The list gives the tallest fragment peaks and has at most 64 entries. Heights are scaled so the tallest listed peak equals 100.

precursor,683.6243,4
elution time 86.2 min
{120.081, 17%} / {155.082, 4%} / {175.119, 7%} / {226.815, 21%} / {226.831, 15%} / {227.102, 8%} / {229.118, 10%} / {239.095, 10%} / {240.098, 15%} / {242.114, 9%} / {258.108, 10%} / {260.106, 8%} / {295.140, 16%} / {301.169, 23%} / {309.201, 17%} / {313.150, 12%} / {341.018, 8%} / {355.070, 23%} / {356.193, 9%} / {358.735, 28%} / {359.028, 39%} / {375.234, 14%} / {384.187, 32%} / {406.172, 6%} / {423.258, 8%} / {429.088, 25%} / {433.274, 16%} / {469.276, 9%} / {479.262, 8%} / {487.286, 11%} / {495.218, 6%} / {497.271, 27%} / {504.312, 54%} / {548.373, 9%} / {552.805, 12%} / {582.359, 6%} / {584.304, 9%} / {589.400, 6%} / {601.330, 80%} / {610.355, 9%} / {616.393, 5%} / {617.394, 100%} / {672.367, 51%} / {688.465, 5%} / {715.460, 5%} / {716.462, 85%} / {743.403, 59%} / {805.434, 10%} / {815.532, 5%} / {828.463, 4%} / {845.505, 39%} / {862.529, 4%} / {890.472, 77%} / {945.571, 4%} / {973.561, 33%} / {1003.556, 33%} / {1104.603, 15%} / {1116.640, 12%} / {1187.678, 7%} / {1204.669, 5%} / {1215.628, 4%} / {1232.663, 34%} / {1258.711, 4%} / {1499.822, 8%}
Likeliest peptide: (tmtpro)-QALVEQMQPGSAALIFAAPEVTR (0.99)
Modifications: a TMTpro tag on the N-terminus
Error: -0.7 ppm
Matched intensity: 76%
Backbone bonds with an ion: 18 of 22
Fragment annotation:
b3	617.39
b4	716.46
y5	601.33
y8	890.47
y7	743.40
b2	504.31
y6	672.37
b5	845.51
b8	1232.66
b6	973.56
y9	1003.56
int PGSAA	384.19
int PGSAAL	497.27
y5(2+)	301.17
imm(F)	120.08
b1	433.27
b7	1104.60
int EQ-18	240.10
y3	375.23
int PGSA	313.15
y10	1116.64
b2-17	487.29
int VE	229.12
int EQ	258.11
y16-18(2+)	805.43
int PGS	242.11
y5-17	584.30
y15	1499.82
int QM	260.11
int PE	227.10
y1	175.12
y11	1187.68
a3	589.40
a8	1204.67
a4	688.47
int PG	155.08
y12	1258.71
a6	945.57
b8-17	1215.63

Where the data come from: The peptides come from proteins digested with trypsin. Spectra from Orbitrap Fusion Lumos.